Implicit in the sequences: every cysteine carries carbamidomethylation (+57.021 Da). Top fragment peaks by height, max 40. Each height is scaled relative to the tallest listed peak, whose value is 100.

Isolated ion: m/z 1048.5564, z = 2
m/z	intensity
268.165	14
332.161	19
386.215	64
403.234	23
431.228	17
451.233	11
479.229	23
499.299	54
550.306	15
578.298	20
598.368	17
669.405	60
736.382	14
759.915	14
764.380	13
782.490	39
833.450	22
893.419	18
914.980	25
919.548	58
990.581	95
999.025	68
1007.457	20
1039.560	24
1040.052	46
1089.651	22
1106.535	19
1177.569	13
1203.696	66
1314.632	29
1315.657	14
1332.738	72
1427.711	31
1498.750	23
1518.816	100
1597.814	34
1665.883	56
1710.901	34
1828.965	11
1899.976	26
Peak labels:
386.215,y3
499.299,y4
598.368,y5
669.405,y6
782.490,y7
919.548,y8
990.581,y9
1089.651,y10
1203.696,y11
1332.738,y12
1518.816,y13
759.915,y13(2+)
1665.883,y14
833.450,y14(2+)
1828.965,y15
914.980,y15(2+)
1899.976,y16
999.025,y17(2+)
268.165,b3
431.228,b4
578.298,b5
764.380,b6
893.419,b7
1007.457,b8
1106.535,b9
1177.569,b10
1314.632,b11
1427.711,b12
1498.750,b13
1597.814,b14
1710.901,b15
403.234,a4
550.306,a5
736.382,a6
1039.560,p-18(2+)
1040.052,p-17(2+)
332.161,internal PAY
479.229,internal PAYF
Hits:
  VPAYFWENVAHIAVLPNR (very strong)
Chemical formula: C100H146N26O24; Share of listed intensity explained: 98%; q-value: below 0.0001; From protein: Pseudomonalisin (pcp3, A0A0D8FWC4); Stretches of unproven order: P16-R18

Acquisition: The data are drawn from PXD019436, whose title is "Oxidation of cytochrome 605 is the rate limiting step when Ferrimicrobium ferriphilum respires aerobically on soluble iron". The sample was taken from Ferrimicrobium acidiphilum DSM 19497. The sample: strain: DSM 19497; material: cells. The enzyme used for digestion was trypsin. MS/MS on Orbitrap Fusion, fragmentation by HCD.